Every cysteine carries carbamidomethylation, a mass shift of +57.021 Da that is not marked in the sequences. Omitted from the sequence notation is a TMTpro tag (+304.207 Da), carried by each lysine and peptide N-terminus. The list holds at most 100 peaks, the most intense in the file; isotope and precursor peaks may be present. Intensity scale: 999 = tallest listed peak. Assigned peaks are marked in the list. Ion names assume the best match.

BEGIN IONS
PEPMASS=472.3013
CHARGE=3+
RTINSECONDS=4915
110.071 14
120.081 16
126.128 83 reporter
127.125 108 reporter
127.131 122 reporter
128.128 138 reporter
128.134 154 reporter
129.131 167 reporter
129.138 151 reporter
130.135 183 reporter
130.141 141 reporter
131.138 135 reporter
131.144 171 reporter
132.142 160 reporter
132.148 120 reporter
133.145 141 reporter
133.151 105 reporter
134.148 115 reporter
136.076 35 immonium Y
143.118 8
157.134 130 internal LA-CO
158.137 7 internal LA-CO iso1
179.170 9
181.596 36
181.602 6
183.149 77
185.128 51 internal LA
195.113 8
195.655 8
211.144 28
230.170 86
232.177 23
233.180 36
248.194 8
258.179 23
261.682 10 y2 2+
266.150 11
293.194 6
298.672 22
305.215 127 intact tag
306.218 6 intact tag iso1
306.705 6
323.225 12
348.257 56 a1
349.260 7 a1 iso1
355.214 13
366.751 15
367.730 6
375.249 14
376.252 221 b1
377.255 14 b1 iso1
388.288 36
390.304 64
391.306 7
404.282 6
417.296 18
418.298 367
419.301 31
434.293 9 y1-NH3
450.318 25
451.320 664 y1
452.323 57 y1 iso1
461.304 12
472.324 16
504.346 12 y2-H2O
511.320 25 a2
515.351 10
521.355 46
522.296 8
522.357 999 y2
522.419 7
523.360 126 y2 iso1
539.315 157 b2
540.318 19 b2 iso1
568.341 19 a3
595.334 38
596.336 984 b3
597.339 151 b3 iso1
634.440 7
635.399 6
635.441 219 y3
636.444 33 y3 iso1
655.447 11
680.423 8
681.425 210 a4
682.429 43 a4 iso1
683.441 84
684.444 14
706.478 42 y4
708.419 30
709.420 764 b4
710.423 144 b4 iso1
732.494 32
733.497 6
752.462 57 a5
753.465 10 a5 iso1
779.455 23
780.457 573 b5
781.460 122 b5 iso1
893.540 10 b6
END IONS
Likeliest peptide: AYGLALAK, probability 99%
Chemical formula: C54[13C]14H113N11[15N]4O16 | Calculated mass: 1413.8841 Da | Share of listed intensity explained: 86% | Bond coverage: 7 of 7 | Precursor neutral mass: 1413.882 Da | Order not fixed by the main ion series: none

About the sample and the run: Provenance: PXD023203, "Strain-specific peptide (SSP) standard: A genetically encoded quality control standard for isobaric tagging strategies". In terms of species, the sample is from Mus musculus. Sample conditions: material: liver; mixed channels: liver from 8 mouse strains (129S1/SvImJ, A/J, C57BL/6J, CAST/EiJ, NOD/ShiLtJ, NZO/HlLtJ, PWK/PhJ, WSB/EiJ). Proteolytic enzyme: trypsin. Fragment spectra were generated by HCD and measured on Orbitrap Eclipse.